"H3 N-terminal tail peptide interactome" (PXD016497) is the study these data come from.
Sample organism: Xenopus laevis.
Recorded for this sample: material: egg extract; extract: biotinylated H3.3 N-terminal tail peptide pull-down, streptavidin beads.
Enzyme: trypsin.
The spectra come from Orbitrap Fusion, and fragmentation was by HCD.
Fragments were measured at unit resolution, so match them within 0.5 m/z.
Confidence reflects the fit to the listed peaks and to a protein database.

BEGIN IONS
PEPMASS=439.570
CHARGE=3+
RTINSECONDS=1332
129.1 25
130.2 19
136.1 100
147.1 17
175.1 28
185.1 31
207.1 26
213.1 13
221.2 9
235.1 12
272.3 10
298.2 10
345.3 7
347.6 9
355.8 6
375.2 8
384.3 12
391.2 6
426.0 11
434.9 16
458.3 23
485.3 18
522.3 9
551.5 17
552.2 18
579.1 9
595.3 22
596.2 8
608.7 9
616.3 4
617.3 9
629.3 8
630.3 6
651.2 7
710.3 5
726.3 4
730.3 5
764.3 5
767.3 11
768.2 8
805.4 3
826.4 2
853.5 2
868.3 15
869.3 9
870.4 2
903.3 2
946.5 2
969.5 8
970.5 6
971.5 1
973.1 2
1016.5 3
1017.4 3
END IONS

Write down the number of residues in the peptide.
Its length is 12 residues.

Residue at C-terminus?
R (arginine).

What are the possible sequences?
YALTTGDHGIIR (very high, 99%)

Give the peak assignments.
- 175.1: y1
- 458.3: y4
- 595.3: y5
- 298.2: y5 2+
- 710.3: y6
- 767.3: y7
- 384.3: y7 2+
- 868.3: y8
- 434.9: y8 2+
- 969.5: y9
- 485.3: y9 2+
- 235.1: b2
- 375.2: y7-H2O 2+
- 207.1: a2
- 136.1: immonium Y
- 596.2: y5 iso1
- 869.3: y8 iso1
- 970.5: y9 iso1

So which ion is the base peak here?
The peak at m/z 136.1 belongs to immonium Y, i.e. the immonium ion of tyrosine.

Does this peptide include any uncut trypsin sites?
No, none.

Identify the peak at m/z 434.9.
m/z 434.9 is y8 2+: the last 8 residues (TGDHGIIR), charge 2+.

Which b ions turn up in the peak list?
b2.